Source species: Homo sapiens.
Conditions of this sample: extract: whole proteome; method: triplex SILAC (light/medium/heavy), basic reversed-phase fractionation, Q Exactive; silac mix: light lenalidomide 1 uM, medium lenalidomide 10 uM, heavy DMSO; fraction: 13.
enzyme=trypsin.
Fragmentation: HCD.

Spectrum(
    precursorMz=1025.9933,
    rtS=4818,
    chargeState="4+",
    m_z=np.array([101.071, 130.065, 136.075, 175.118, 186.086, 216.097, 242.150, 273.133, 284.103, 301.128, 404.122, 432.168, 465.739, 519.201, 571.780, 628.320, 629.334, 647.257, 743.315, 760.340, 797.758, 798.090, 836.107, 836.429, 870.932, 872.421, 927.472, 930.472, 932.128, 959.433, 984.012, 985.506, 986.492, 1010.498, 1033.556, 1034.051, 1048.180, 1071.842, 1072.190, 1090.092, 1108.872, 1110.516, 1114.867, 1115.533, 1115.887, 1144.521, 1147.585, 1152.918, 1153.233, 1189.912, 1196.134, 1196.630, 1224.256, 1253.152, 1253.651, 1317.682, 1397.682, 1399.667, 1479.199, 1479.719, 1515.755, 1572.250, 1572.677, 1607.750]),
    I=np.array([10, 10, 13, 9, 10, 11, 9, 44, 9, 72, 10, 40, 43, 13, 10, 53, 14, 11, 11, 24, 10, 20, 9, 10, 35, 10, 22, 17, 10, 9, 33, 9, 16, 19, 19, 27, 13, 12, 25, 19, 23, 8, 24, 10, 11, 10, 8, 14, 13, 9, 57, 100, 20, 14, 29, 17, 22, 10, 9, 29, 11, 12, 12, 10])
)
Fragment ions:
175.118 y(1) +R
930.472 y(7)
465.739 y(7)^2+
571.780 y(9)^2+ +PD
628.320 y(10)^2+ +L
870.932 y(15)^2+
927.472 y(16)^2+ +I
984.012 y(17)^2+ +L
1033.556 y(18)^2+ +V
1090.092 y(19)^2+ +I
1196.134 y(21)^2+ +PD
797.758 y(21)^3+
1253.152 y(22)^2+ +N
1317.682 y(23)^2+ +E
1397.682 y(24)^2+ +C(cam)
932.128 y(24)^3+
1479.199 y(25)^2+ +Y
986.492 y(25)^3+
1048.180 y(27)^3+ +NA
1071.842 y(28)^3+ +A
301.128 b(2) +NW
432.168 b(3) +M
519.201 b(4) +S
647.257 b(5) +Q
760.340 b(6) +L
959.433 b(8) +QA
1144.521 b(10) +NA
284.103 b(2)-17
743.315 b(6)-17
273.133 a(2)
186.086 int. AN
216.097 int. SQ
242.150 int. QL
404.122 int. C(cam)EN
101.071 Imm-Q
136.075 Imm-Y
798.090 y(21)^3+ 13C
1034.051 y(18)^2+ 13C
1196.630 y(21)^2+ 13C
1253.651 y(22)^2+ 13C
Interpretation: NWMSQLQANAYC(cam)ENPDIVLIGNKADLPDQREVNER [confident]
Chemical formula: C174H274N52O59S2; Calculated monoisotopic mass: 4099.9480 Da; Intensity explained: 73%; Species: Homo sapiens; Order not shown by the fragments: N1-W2, N9-A10, P15-D16, G21-D25, P27-D28, Q29-E34